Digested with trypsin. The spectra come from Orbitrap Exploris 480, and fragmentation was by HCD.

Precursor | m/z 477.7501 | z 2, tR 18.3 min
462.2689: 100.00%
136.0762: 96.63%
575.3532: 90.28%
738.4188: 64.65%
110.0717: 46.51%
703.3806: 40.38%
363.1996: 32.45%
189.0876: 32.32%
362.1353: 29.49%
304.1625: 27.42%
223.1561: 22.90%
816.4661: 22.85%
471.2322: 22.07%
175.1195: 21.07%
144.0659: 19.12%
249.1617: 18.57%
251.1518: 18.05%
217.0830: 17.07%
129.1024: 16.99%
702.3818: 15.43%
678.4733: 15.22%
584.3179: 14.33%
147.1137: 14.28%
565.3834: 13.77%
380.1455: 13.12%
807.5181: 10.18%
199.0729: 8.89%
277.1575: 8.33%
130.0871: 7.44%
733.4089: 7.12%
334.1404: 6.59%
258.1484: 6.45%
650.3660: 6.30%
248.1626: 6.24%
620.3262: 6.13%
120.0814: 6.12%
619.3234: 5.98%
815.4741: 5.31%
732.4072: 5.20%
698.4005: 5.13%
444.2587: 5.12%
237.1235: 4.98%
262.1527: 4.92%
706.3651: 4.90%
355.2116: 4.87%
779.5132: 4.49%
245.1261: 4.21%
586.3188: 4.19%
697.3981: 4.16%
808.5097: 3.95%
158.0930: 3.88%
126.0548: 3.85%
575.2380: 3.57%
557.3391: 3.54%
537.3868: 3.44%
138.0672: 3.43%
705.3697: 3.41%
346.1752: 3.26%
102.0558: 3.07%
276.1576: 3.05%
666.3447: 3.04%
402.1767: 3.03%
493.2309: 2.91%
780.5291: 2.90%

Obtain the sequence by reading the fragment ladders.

Taking the precursor at m/z 477.7501 with its charge of 2+, we get a neutral mass of 953.486 Da.

y-ion ladder, read starting at the C-terminus, from H2O plus a proton (19.018):
y1 175.1195: +156.1017 = R
y2 262.1527: +87.0332 = S
y3 363.1996: +101.0469 = T
y4 462.2689: +99.0693 = V
y5 575.3532: +113.0843 = L/I
y6 738.4188: +163.0656 = Y
Difference between MH+ and the last y ion: 216.07 = a gap consistent with C + L/I, or D + T, or E + S

b ions, from the N-terminus, starting at a proton (1.007):
b2 217.0830: +216.0757 = a gap consistent with C + L/I, or D + T, or E + S
b3 380.1455: +163.0625 = Y
b4 493.2309: +113.0854 = L/I

Reading, N- to C-terminus: (216.0757 Da)YLVTSR (unresolved stretches are given as masses). Any L could be I.

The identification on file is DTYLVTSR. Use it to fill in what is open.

- DT: calculated 216.075, observed 216.0757
Its calculated mass is 953.482 Da, and the precursor gives 953.486.

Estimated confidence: 99%
Fragment matches: 462.2689 (y4), 136.0762 (immonium Y), 575.3532 (y5), 738.4188 (y6), 363.1996 (y3), 189.0876 (a2), 362.1353 (b3-H2O), 175.1195 (y1), 249.1617 (internal-YL-CO), 217.0830 (b2), 380.1455 (b3), 199.0729 (b2-H2O), 277.1575 (internal-YL), 444.2587 (y4-H2O), 262.1527 (y2), 245.1261 (y2-NH3), 158.0930 (y1-NH3), 557.3391 (y5-H2O), 346.1752 (y3-NH3), 493.2309 (b4)